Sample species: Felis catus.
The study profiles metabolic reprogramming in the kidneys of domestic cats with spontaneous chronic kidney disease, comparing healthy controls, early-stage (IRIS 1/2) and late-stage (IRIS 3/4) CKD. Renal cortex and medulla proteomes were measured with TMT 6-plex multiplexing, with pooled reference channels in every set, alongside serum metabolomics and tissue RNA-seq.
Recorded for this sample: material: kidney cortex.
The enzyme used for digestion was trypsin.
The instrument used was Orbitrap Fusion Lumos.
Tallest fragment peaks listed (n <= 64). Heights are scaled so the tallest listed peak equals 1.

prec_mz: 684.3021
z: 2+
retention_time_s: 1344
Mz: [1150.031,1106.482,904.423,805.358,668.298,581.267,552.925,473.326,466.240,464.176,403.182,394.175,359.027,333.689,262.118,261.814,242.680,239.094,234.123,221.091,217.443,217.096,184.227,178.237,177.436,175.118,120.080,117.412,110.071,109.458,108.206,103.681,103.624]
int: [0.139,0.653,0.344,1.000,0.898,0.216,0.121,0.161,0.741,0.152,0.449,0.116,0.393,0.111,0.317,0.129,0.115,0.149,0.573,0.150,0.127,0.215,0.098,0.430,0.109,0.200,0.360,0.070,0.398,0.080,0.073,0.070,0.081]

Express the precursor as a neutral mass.
Multiplying (m/z − 1.00728) by 2 gives a neutral mass of 1366.590 Da.

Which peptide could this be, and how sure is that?
NFSDVHSDYGAR
Estimated confidence: very high, 99%
Competing matches: none close

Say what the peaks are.
110.07 = Imm-H, 120.08 = Imm-F, 175.12 = y1, 221.09 = YG internal, 234.12 = a2, 262.12 = b2, 394.18 = b7^2, 403.18 = y7^2, 464.18 = b4, 466.24 = y4, 581.27 = y5, 668.30 = y6, 805.36 = y7, 904.42 = y8, 1106.48 = y10

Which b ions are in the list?
b2, b4 and b7.

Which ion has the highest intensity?
The peak at m/z 805.358 belongs to y7, i.e. the last 7 residues (HSDYGAR), charge 1+.

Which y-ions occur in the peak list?
y1, y4, y5, y6, y7, y8 and y10.

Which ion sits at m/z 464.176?
The peak at m/z 464.176 belongs to b4, i.e. the first 4 residues (NFSD), charge 1+.